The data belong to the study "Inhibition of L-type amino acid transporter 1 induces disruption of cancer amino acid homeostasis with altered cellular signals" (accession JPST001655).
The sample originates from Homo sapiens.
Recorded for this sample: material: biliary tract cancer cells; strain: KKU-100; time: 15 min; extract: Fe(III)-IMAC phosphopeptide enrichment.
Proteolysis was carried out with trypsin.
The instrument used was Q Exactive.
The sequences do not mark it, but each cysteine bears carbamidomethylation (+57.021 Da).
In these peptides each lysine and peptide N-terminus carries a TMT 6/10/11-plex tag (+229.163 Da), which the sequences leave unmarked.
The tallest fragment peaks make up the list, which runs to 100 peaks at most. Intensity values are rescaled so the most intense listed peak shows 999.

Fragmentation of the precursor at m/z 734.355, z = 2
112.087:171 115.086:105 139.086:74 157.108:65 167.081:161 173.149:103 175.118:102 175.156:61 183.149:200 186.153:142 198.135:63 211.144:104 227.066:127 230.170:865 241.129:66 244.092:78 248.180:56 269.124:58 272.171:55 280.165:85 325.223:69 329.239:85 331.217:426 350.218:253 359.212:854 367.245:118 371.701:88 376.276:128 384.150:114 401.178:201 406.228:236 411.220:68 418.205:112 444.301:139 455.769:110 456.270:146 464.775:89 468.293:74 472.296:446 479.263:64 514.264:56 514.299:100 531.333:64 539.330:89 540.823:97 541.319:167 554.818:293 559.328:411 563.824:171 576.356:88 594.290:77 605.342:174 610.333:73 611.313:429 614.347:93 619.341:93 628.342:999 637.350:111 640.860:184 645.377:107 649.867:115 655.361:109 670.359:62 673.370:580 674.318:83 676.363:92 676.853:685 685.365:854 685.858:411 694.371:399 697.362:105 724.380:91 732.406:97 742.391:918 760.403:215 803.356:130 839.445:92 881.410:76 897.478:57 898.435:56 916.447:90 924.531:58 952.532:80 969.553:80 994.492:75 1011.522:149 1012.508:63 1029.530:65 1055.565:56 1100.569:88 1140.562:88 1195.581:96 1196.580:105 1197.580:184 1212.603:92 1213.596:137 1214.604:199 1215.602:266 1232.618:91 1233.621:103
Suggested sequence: ELSNS(ph)PLREN
Confidence: 99%
Modifications: phosphorylation on S5
Explained intensity: 52%
Measured neutral mass: 1466.695 Da
Specificity: one end was not made by the enzyme
Matched peaks:
mz,ion
418.205,y3
628.342,y5
359.212,b1
472.296,b2
559.328,b3
673.370,b4
244.092,y2-H2O
401.178,y3-NH3
514.264,y4-NH3
610.333,y5-H2O
611.313,y5-NH3
697.362,y6-H3PO4
898.435,y8-H3PO4
1011.522,y9-H3PO4
541.319,b3-H2O
655.361,b4-H2O
742.391,b5-H3PO4
839.445,b6-H3PO4
952.532,b7-H3PO4
554.818,b8-H3PO4 2+
619.341,b9-H3PO4 2+
331.217,a1
444.301,a2
531.333,a3
645.377,a4
685.365,precursor-H3PO4 2+
183.149,PL-CO internal
211.144,PL internal
367.245,PLR internal
112.087,immonium R-NH3
230.170,intact tag